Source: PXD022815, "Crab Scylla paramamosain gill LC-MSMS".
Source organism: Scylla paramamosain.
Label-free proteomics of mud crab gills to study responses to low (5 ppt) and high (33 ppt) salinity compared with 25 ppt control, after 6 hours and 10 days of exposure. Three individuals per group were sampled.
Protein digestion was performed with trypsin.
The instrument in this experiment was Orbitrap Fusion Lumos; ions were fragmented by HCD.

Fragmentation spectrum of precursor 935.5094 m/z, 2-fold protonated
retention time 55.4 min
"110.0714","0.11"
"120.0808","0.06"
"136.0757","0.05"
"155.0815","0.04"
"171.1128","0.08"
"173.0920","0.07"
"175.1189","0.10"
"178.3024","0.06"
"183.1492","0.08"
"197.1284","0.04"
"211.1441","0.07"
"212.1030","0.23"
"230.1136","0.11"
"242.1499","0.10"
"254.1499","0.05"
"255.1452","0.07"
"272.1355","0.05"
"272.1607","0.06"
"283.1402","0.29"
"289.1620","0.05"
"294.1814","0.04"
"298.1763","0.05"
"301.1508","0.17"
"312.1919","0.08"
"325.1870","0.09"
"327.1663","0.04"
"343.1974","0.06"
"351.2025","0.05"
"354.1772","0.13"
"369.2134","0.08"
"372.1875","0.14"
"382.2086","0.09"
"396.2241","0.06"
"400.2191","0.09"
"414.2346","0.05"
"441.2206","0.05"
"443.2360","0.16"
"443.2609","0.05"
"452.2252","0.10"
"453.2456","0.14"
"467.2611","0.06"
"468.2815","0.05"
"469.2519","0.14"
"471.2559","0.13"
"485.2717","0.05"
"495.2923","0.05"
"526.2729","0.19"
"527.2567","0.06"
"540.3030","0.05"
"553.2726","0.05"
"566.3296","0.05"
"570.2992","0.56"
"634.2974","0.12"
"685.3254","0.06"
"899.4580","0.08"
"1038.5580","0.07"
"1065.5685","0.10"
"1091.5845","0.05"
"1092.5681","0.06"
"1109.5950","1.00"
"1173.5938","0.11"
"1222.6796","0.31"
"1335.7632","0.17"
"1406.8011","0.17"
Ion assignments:
- y1 +R, 175.1189
- y2 +N, 289.1620
- y5 +TPM[+15.9949], 634.2974
- y10, 1173.5938
- b3 +GAT, 230.1136
- b4 +A, 301.1508
- b5 +V, 400.2191
- b6 +A, 471.2559
- y2-NH3, 272.1355
- y4-CH4SO, 469.2519
- y5-CH4SO, 570.2992
- y6-CH4SO, 685.3254
- y8-CH4SO, 899.4580
- y10-CH4SO, 1109.5950
- y11-CH4SO, 1222.6796
- y12-CH4SO, 1335.7632
- y13-CH4SO, 1406.8011
- b3-H2O, 212.1030
- b4-H2O, 283.1402
- b5-H2O, 382.2086
- b6-H2O, 453.2456
- b7-H2O, 566.3296
- a6, 443.2609
- internal-AVA, 242.1499
- internal-TAV-H2O, 254.1499
- internal-TAV, 272.1607
- internal-PIT-H2O, 294.1814
- internal-PIT, 312.1919
- internal-ATAV, 343.1974
- internal-PITLD, 540.3030
Interpretation: GATAVAILPITLDTPM[+15.9949]NR 90%
PTMs: oxidation on M16; Theoretical neutral mass: 1869.0030 Da; Intensity explained: 65%; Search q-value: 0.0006; Protein match: Dihydropteridine reductase (O3P69_005204, A0AAW0UAF1); Precursor neutral mass: 1869.004 Da; Order not shown by the fragments: G1-T3, P9-D13, T14-M16